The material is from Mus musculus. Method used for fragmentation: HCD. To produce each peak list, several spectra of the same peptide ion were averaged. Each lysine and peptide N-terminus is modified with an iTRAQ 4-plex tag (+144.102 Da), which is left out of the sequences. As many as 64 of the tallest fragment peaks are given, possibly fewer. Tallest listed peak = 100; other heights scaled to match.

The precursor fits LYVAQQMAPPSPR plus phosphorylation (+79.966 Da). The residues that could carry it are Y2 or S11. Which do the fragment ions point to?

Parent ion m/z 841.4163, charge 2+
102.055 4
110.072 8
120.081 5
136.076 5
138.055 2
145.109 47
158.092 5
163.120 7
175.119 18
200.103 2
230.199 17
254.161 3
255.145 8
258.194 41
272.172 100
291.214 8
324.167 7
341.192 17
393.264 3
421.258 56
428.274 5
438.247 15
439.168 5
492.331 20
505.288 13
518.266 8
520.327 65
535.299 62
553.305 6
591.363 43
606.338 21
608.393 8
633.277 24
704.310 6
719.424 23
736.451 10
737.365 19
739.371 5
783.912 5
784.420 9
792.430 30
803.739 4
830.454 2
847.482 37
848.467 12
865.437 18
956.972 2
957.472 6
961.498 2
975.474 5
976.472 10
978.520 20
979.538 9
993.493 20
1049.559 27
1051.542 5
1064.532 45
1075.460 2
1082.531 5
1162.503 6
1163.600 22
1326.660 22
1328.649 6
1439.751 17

For b2 at 421.258, b3 at 520.327 and b4 at 591.363, S11 gives a match and placement on Y2 gives none. LYVAQQMAPPS[Phospho]PR, modified at S11.

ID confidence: 99%
Peak labels: 272.172: y2, 520.327: b3, 535.299: y5-H3PO4, 421.258: b2, 145.109: intact tag, 1064.532: y10-H3PO4, 591.363: b4, 258.194: b1, 847.482: b6, 792.430: precursor-H3PO4^2, 1049.559: b8, 633.277: y5, 719.424: b5, 1163.600: y11-H3PO4, 1326.660: y12-H3PO4, 606.338: y6-H3PO4, 492.331: a3, 978.520: b7, 993.493: y9-H3PO4, 175.119: y1, 865.437: y8-H3PO4, 230.199: a1, 341.192: y3-H3PO4, 438.247: y4-H3PO4, 979.538: b7 M+1, 255.145: y2-NH3, 1162.503: y10, 704.310: y6, 439.168: y3, 136.076: imm(Y), 158.092: y1-NH3, 393.264: a2, 254.161: y2-H2O, 830.454: b6-NH3, 961.498: b7-NH3, 200.103: int AQ